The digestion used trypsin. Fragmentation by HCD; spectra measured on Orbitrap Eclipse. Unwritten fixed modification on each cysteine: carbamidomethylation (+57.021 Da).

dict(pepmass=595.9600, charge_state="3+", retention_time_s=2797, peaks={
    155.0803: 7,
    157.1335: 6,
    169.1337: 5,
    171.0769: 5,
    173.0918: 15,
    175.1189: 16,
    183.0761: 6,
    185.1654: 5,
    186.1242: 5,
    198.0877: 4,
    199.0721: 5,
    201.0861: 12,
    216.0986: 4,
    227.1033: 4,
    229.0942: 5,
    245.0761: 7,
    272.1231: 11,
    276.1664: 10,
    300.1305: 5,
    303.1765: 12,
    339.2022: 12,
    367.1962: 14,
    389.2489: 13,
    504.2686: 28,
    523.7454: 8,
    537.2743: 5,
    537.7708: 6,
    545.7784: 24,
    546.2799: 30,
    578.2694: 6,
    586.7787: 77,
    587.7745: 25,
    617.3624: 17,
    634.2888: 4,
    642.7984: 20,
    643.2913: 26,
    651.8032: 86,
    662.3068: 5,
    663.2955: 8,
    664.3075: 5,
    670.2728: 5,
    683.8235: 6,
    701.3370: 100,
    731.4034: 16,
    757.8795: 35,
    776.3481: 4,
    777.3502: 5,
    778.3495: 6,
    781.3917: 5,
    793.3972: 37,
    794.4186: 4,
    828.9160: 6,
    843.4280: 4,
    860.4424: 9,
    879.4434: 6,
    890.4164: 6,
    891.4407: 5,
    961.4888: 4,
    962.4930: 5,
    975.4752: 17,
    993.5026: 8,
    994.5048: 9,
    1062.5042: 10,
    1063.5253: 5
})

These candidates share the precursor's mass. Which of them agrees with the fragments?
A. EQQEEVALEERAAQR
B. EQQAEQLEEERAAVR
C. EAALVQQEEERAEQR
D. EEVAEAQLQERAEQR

Choose C, EAALVQQEEERAEQR. Matched b and y ions stand at 3 for A, 2 for B, 11 for C and 3 for D.

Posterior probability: 99%
Peak identities: a2 = 173.09, y1 = 175.12, b2-H2O = 183.08, b2 = 201.09, b3 = 272.12, y2 = 303.18, b4-H2O = 367.20, y8++ = 523.75, y9++ = 587.77, y10-H2O++ = 642.80, y10-NH3++ = 643.29, y10++ = 651.80, y11++ = 701.34, y12++ = 757.88, y13++ = 793.40, y14++ = 828.92